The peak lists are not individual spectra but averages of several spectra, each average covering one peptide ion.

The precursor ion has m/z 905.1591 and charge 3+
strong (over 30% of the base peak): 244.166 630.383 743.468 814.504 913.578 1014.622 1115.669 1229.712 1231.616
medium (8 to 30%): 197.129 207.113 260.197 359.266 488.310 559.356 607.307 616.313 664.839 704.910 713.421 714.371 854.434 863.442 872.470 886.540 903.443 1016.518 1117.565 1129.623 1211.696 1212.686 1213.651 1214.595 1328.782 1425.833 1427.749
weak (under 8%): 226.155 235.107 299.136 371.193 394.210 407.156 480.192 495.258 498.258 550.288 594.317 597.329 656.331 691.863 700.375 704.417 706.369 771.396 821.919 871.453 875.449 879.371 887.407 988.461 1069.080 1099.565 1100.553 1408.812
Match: TC[Carbamidomethyl]PKACIGII[Oxidation]TNPVNTTVAIAAEVLK
Confidence in the match: firm, 99%
Modified residues: carbamidomethylation on C2 and oxidation on I10; Matched intensity: 49%; Cleavages seen: 12 of 25; Protein: Malate dehydrogenase (mdh, P61889); Position in protein: 108-133; Organism: Escherichia coli; Stretches of unproven order: T1-N12, L25-K26
Fragment matches: {"197.129": "internal-PV", "226.155": "internal-PK", "260.197": "y2", "359.266": "y3", "371.193": "internal-AAEV", "488.310": "y4", "630.383": "y6", "704.417": "y14-18^2", "704.910": "y14-17^2", "713.421": "y14^2", "743.468": "y7", "814.504": "y8", "913.578": "y9", "1014.622": "y10", "1115.669": "y11", "1211.696": "y12-18", "1212.686": "y12-17", "1229.712": "y12", "1328.782": "y13", "1408.812": "y14-17", "1425.833": "y14"}

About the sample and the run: The sample was obtained from Escherichia coli. The method of fragmentation was HCD.